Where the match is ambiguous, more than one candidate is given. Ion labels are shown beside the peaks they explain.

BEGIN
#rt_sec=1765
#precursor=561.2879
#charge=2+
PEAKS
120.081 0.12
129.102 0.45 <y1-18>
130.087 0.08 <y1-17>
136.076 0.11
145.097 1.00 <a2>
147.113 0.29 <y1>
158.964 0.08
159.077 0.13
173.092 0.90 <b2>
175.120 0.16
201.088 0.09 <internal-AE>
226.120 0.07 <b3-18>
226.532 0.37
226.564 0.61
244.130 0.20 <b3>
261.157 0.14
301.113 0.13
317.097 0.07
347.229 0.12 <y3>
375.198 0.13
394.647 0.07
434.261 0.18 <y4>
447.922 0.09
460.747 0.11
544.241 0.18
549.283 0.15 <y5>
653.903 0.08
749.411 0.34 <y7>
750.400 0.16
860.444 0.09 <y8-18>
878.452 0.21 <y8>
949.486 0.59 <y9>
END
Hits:
#1 TAAESLDSSLK | 99%
PTMs: none; Calculated mass: 1120.5612 Da; Precursor error: +0.1 ppm; Explained intensity: 63%; From protein: NADP-dependent oxidoreductase domain-containing protein (FOMPIDRAFT_86917, S8EHC8); Protein positions: 89-99; Neutral mass: 1120.561 Da; Residues the ladder does not order: T1-A2, S5-L6, S9-L10

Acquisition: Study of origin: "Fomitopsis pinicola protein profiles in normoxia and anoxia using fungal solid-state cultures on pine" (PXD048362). Sample species: Fomitopsis pinicola. Shotgun proteomics compared the brown-rot fungus Fomitopsis pinicola grown in solid-state culture on pine wood under normoxia (air) and anoxia (nitrogen). The aim was to characterise the molecular changes, including wood-degrading enzymes, induced by each atmosphere. The proteins underwent trypsin digestion. Mass spectrometer used: Orbitrap Exploris 480.